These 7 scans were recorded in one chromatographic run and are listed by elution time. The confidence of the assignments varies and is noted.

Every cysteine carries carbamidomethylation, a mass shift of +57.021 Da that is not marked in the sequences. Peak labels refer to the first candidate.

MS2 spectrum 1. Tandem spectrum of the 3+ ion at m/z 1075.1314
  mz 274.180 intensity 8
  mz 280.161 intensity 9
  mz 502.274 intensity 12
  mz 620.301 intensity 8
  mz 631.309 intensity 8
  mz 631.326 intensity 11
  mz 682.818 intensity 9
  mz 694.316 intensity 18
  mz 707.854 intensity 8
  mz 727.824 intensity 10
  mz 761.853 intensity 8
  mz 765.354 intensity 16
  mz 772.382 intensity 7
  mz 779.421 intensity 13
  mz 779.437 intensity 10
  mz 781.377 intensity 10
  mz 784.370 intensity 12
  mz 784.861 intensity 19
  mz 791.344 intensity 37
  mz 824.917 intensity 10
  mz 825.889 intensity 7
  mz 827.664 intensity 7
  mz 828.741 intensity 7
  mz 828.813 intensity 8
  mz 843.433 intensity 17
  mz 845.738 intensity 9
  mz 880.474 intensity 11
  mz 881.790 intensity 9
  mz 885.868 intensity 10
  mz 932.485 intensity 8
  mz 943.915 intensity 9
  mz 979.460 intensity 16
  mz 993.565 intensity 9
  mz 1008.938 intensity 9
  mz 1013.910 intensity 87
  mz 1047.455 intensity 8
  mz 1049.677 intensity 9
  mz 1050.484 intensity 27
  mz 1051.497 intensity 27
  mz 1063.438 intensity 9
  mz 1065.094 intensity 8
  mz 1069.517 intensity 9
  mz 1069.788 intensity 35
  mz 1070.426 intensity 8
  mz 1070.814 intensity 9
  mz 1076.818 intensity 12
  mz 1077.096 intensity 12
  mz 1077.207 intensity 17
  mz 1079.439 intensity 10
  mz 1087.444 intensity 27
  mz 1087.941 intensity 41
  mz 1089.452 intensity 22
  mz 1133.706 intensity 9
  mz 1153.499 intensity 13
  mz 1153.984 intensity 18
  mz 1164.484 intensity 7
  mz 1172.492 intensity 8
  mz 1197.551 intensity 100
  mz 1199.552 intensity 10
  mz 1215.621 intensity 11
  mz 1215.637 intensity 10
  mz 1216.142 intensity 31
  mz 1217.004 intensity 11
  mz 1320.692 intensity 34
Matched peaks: 502.27: y4 | 631.31: y5 +E | 791.34: y6 +C | 1047.46: y9 +GAQ | 828.81: y14++ | 1013.91: y17++ +PCI | 1087.44: y18++ +F | 1172.49: y20++ +VA | 694.32: b6 | 765.35: b7 +A | 979.46: b9 +DV | 1050.48: b10 +A | 1197.55: b11 +F | 727.82: b13++ +PC | 784.37: b14++ +I | 1008.94: b18++ | 1217.00: b22++ | 825.89: b15-H2O++ | 1051.50: b10 iso1 | 1087.94: y18++ iso1
Peptide: EHGQEIADVAFPCITCGMCGAQCENNVR
Match confidence: fairly high, 90%
Other candidates: nothing close
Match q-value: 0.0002

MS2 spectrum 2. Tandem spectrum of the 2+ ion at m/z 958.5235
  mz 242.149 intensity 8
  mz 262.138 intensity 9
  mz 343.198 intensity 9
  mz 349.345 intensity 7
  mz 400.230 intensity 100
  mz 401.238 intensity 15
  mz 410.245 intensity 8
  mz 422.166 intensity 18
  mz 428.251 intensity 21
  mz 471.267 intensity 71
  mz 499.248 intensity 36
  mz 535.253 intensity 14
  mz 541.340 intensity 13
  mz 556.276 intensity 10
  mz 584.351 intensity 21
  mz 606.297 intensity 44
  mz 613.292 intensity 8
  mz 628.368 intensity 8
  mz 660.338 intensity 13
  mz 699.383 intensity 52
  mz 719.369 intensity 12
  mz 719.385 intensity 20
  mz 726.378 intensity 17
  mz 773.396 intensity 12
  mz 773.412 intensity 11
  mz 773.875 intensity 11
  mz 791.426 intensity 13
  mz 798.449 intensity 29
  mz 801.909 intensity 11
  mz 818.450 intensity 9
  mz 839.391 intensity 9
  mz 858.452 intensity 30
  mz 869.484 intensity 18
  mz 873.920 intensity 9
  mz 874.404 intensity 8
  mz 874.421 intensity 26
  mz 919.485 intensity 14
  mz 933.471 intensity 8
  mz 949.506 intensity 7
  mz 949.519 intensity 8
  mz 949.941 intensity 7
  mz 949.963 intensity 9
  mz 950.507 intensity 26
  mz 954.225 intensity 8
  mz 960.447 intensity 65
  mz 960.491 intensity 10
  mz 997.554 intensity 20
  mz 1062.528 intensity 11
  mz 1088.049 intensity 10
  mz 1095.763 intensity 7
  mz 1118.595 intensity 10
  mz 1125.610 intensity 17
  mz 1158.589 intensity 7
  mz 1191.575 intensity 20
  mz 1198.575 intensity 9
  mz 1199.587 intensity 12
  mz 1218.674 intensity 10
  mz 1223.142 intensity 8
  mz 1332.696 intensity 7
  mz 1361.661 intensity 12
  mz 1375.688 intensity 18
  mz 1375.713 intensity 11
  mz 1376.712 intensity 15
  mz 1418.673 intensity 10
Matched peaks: 400.23: y3 +PQR | 471.27: y4 +A | 584.35: y5 +I | 699.38: y6 +D | 798.45: y7 +V | 869.48: y8 +A | 997.55: y9 +Q | 1125.61: y10 +Q | 1375.69: y12 +SY | 773.41: y14++ +GI | 801.91: y15++ +G | 858.45: y16++ +L | 428.25: b5 | 541.34: b6 +I | 628.37: b7 +S | 791.43: b8 +Y | 919.49: b9 +Q | 1118.60: b11 +QA | 1332.70: b13 +VD | 410.25: b5-H2O | 949.51: p-H2O++
Peptide: ISLGGISYQQAVDIAPQR
Match confidence: high, 99%
Other candidates: nothing close
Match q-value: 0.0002
Probable co-eluting peptide: GIAEQGGLEEDVIALCDK/2 at m/z 958.97, with 242.15: b3 | 262.14: y2 | 499.25: b5 | 535.25: y4 | 556.28: b6 | 606.30: y5 | 613.29: b7 | 726.38: b8 | 818.45: y7 | 933.47: y8 | 1361.66: y12

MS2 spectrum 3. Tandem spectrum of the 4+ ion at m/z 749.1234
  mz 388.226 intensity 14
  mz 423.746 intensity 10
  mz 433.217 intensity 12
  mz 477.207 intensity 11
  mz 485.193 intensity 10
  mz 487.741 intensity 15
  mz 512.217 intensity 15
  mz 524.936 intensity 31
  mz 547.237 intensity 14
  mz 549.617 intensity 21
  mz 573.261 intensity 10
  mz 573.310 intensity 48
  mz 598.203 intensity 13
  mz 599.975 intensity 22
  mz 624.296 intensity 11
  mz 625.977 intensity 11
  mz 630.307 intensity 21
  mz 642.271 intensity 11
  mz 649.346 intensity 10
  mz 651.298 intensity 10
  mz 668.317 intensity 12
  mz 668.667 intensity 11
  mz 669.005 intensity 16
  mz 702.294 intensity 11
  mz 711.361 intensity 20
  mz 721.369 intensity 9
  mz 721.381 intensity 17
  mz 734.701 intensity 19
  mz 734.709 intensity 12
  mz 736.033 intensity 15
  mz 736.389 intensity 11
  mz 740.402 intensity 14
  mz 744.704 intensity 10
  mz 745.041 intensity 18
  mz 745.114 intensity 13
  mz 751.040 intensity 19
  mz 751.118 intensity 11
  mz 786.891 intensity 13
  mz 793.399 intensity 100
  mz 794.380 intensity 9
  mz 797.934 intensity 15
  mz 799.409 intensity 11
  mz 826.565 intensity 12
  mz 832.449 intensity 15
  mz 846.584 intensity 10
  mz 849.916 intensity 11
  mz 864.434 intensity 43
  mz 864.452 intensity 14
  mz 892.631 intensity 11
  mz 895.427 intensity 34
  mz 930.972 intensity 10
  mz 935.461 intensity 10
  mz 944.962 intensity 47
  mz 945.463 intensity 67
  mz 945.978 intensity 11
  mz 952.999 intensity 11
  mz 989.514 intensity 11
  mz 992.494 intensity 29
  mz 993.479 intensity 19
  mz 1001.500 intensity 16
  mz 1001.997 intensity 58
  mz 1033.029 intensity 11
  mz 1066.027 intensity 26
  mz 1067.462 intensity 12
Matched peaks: 388.23: y4 | 573.31: y6 +GQ | 793.40: y8 +GY | 864.43: y9 +A | 992.49: y10 +Q | 711.36: y14++ | 721.38: b13++ | 786.89: b14++ +M | 524.94: b14+++ | 895.43: b16++ +GC | 944.96: b17++ +V | 630.31: b17+++ | 1001.50: b18++ +L | 945.46: b17++ iso1
Peptide: RANIPGDKVDEVFMGCVLQAGYGQGVGR
Match confidence: fairly high, 90%
Other candidates: nothing close
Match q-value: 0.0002

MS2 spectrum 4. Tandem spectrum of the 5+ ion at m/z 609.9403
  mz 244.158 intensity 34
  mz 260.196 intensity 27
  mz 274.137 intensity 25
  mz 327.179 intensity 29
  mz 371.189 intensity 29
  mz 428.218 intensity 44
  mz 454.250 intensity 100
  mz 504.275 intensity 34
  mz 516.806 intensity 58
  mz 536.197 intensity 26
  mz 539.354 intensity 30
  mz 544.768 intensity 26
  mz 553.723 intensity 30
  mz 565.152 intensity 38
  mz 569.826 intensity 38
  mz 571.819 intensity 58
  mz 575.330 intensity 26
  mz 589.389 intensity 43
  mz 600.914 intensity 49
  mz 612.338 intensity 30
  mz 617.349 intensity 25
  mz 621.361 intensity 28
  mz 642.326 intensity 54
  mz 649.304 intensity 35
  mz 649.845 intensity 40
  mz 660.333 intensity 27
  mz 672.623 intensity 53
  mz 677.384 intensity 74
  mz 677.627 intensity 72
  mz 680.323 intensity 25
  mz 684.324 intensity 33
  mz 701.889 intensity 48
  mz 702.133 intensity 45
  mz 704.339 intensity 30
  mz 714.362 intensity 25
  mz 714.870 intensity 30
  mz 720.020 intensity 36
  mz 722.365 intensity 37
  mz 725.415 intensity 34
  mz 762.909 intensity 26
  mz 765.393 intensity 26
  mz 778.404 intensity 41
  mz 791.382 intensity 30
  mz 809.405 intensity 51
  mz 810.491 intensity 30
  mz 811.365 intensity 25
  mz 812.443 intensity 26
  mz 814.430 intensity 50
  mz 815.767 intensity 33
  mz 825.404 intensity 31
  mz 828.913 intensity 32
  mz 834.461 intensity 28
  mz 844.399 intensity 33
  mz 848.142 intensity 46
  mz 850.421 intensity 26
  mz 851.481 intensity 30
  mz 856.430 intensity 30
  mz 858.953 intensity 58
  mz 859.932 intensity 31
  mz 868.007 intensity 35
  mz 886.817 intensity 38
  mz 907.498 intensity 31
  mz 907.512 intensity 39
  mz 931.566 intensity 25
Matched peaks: 260.20: y2 +IK | 907.50: y8 | 454.25: y8++ | 931.57: y16++ | 621.36: y16+++ | 642.33: b5 | 428.22: b7++ +NV | 714.36: b12++ | 680.32: y6-NH3 | 714.87: b12++ iso1
Peptide: [Acetyl]-SIVYHNVESIKDPLLFLKPIQGHDIK
Match confidence: low, 60%
Other candidates: anything else (low, 40%)

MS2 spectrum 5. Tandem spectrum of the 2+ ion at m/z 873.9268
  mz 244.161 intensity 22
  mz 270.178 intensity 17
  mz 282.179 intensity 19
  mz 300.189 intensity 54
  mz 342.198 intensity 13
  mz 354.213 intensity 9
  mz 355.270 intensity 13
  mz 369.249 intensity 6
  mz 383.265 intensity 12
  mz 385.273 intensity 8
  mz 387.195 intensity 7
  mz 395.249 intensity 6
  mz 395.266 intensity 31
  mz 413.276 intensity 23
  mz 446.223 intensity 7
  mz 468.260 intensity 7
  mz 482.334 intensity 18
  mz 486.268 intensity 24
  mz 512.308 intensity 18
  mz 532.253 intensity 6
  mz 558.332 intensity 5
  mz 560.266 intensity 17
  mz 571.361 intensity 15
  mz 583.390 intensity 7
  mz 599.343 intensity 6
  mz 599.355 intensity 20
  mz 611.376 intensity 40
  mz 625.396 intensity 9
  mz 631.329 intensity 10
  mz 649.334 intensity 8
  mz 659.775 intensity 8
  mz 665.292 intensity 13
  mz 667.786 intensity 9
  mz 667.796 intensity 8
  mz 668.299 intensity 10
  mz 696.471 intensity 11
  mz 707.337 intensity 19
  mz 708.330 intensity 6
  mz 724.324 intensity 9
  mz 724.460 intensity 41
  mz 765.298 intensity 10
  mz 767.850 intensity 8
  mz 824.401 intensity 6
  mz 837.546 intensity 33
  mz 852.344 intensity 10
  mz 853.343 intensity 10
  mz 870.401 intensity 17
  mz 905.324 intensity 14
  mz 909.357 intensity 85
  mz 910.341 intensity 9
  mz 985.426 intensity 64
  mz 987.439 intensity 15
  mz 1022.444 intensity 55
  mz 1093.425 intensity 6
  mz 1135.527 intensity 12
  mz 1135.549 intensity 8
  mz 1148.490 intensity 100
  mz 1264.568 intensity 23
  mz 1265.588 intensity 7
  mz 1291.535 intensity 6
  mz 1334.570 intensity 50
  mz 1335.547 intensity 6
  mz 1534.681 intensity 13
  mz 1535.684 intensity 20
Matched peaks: 244.16: y2 +PK | 446.22: y4 +SD | 560.27: y5 +N | 707.34: y6 +F | 870.40: y7 +Y | 985.43: y8 +D | 1148.49: y9 +Y | 1334.57: y10 +W | 667.79: y10++ | 724.32: y11++ +L | 1534.68: y12 +S | 767.85: y12++ | 824.40: y13++ +I | 300.19: b3 +VIS | 413.28: b4 +L | 599.36: b5 +W | 282.18: b3-H2O | 395.27: b4-H2O | 571.36: a5 | 1535.68: y12 iso1
Peptide: VISLWYDYFNSDPK
Match confidence: high, 99%
Other candidates: nothing close
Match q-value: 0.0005

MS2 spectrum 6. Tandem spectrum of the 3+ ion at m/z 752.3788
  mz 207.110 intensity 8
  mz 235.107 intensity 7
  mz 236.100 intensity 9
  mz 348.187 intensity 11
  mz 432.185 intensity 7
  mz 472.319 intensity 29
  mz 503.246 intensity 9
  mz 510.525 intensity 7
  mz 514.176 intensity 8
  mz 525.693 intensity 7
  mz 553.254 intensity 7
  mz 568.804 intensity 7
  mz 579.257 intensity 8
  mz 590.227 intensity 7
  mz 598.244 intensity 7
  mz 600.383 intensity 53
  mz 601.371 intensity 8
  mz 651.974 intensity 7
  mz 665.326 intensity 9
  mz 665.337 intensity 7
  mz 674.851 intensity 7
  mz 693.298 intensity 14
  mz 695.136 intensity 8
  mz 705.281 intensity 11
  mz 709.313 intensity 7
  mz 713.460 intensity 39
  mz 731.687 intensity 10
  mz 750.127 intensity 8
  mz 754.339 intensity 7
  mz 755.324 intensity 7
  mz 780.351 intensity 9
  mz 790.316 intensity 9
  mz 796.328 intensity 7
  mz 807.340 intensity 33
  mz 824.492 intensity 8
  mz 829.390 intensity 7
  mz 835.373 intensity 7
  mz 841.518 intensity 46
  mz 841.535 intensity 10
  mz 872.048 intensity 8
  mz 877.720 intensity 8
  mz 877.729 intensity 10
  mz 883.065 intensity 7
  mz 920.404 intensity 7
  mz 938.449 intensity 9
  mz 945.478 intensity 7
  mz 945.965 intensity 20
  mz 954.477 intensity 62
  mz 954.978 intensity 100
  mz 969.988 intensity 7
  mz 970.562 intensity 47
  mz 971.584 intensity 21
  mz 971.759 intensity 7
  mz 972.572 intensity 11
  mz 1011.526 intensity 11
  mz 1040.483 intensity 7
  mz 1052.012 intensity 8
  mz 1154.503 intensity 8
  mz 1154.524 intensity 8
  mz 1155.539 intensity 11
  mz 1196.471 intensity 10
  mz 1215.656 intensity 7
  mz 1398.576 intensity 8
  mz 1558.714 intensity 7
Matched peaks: 472.32: y4 | 600.38: y5 +Q | 713.46: y6 +L | 841.52: y7 +Q | 970.56: y8 +E | 1215.66: y10 +NM | 954.48: y16++ | 235.11: b2 +YA | 348.19: b3 +I | 665.33: b6 +PGY | 1040.48: b9 +NFN | 1154.52: b10 +N | 824.49: y7-NH3 | 945.48: y16-H2O++ | 945.97: y16-NH3++ | 207.11: a2 | 432.19: int. PGYN | 579.26: int. PGYNF | 693.30: int. PGYNFN | 954.98: y16++ iso1
Peptide: YAIPGYNFNNMEQLQAIIR
Match confidence: high, 99%
Other candidates: nothing close
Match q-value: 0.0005

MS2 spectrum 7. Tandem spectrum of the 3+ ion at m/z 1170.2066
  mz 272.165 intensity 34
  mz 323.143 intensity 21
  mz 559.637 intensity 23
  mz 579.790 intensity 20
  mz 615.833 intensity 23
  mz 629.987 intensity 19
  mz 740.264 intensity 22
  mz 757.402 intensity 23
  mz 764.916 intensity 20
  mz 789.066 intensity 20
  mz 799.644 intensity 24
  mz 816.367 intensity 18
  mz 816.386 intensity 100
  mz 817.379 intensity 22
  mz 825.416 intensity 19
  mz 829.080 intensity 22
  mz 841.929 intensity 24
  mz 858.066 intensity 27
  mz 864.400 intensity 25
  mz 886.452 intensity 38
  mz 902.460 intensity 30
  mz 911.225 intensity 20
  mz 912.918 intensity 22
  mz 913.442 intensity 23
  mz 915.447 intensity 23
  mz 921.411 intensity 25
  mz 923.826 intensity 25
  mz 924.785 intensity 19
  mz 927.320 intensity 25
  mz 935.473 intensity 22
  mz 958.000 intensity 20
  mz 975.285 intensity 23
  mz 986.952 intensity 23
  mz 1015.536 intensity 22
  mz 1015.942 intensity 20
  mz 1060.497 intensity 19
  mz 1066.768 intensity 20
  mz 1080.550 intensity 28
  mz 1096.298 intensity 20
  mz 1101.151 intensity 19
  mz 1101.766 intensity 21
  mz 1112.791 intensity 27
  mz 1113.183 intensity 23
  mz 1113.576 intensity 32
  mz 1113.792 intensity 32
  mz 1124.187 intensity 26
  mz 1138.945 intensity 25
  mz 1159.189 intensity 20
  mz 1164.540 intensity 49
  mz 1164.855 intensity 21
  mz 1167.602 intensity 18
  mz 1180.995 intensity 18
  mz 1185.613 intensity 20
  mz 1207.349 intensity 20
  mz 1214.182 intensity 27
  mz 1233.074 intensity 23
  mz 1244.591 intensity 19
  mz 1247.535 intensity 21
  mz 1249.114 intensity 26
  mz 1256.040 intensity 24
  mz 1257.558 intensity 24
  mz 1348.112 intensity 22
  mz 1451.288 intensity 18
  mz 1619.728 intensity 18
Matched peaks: 816.39: y7 | 915.45: y8 +V | 864.40: y15++ | 921.41: y16++ +N | 986.95: y17++ +M | 1060.50: y18++ +F | 757.40: b7 | 886.45: b8 +E | 912.92: y16-NH3++ | 1164.54: p-NH3+++
Peptide: ISNSELLELECTFMNPCALENQVTEENAPR
Match confidence: fairly high, 90%
Other candidates: nothing close
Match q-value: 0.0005

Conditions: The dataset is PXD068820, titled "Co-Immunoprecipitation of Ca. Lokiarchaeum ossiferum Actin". The material is from Candidatus Lokiarchaeum ossiferum. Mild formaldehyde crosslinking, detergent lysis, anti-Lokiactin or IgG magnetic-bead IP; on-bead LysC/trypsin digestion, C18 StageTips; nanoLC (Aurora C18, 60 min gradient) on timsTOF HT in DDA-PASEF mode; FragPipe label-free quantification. Recorded for this sample: material: formaldehyde-crosslinked cell lysate; treatment: IgG beads (control); extract: immunoprecipitation, on-bead digest. The proteins were cleaved with trypsin. Source instrument: timsTOF HT.